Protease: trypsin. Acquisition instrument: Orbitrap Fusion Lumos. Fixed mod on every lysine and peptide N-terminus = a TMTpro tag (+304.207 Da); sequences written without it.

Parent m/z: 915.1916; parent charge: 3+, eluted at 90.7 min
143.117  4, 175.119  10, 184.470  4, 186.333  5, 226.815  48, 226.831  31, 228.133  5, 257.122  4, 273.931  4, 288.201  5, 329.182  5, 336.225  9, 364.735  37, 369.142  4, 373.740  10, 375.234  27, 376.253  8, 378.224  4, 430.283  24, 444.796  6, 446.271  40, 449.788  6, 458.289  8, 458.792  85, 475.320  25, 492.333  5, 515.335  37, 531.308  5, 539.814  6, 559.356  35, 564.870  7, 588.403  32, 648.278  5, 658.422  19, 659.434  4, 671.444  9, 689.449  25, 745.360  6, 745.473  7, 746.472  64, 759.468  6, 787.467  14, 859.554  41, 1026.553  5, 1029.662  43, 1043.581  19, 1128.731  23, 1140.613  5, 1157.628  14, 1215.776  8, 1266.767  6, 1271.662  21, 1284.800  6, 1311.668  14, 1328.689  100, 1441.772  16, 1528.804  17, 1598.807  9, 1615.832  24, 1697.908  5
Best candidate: AVITGLGIVSSIGNNQQEVLASLR
Conf.: 0.99
Also possible: none in contention
Modifications: only the fixed ones | Molecular formula: C113[13C]7H208N32[15N]2O38 | Matched intensity: 62% | Observed mass: 2742.553 Da
Ion assignments: y(12) = 1328.689 | b(5) = 746.472 | b(8) = 1029.662 | b(6) = 859.554 | y(4) = 446.271 | y(5) = 559.356 | b(3) = 588.403 | y(3) = 375.234 | b(2) = 475.320 | b(4) = 689.449 | y(15) = 1615.832 | b(9) = 1128.731 | y(11) = 1271.662 | y(6) = 658.422 | y(9) = 1043.581 | y(14) = 1528.804 | y(13) = 1441.772 | y(7) = 787.467 | y(12)-NH3 = 1311.668 | y(10) = 1157.628 | y(1) = 175.119 | b(4)-H2O = 671.444 | y(15)-NH3 = 1598.807 | b(1) = 376.253 | y(2) = 288.201 | y(9)-NH3 = 1026.553 | internal-TGLG = 329.182 | internal-GLG = 228.133 | internal-QQ = 257.122